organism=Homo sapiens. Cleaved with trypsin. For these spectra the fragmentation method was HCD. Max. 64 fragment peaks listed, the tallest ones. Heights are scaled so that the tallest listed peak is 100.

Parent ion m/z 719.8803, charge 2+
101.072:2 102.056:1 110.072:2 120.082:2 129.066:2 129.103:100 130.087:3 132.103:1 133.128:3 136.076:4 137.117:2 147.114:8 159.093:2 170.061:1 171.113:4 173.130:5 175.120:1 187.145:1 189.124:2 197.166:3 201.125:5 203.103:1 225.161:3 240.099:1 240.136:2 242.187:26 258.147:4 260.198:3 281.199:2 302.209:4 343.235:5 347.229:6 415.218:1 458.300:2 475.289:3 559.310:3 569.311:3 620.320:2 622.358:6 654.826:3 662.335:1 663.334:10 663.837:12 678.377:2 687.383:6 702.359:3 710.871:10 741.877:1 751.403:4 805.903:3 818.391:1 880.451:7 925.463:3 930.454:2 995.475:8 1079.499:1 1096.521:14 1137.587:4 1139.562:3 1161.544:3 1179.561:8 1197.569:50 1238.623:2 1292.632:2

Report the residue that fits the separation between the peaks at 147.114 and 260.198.
Taking the difference yields 113.084, in agreement with leucine or isoleucine (L/I), residue mass 113.084.

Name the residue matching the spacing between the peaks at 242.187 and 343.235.
The spacing of 101.048 matches threonine (T), whose residue mass is 101.048.

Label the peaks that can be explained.
mz,ion
147.11,y1
260.20,y2
347.23,y3
475.29,y4
622.36,y5
751.40,y6
880.45,y7
995.48,y8
1096.52,y9
1197.57,y10
663.33,y11 2+
242.19,b2
343.24,b3
559.31,b5
1179.56,b10
1292.63,b11
129.10,y1-H2O
130.09,y1-NH3
1079.50,y9-NH3
654.83,y11-NH3 2+
225.16,b2-NH3
1161.54,b10-H2O
710.87,prec-H2O 2+
173.13,internal SL-CO
201.13,internal SL
203.10,internal TT
101.07,Q immonium
102.06,E immonium
120.08,F immonium
663.84,y11 2+ M+1

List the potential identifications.
1) LKTTDEEFQSLK - 99%

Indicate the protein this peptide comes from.
Golgin subfamily A member 4 (GOLGA4, Q13439), residues 1178 to 1189.

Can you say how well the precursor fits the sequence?
The computed m/z is 719.8748; the error is therefore +7.6 ppm.

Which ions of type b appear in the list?
b2, b3, b5, b10 and b11.